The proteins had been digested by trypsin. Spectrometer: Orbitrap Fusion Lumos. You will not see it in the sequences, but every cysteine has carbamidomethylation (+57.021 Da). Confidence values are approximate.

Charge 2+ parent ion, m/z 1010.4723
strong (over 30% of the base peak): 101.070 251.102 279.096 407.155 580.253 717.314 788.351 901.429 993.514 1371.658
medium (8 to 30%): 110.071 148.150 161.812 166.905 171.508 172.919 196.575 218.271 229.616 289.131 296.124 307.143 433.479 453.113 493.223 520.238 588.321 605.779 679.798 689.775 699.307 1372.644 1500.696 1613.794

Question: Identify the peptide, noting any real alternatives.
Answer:
1. DYQLEGLNWLAHSWCK 0.99

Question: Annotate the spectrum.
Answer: 101.07 is immonium Q, 110.07 is immonium H, 251.10 is a2, 279.10 is b2, 289.13 is y2-H2O, 307.14 is y2, 407.16 is b3, 493.22 is y3, 520.24 is b4, 580.25 is y4, 699.31 is y5-H2O, 717.31 is y5, 788.35 is y6, 901.43 is y7, 1371.66 is y11, 1500.70 is y12, 1613.79 is y13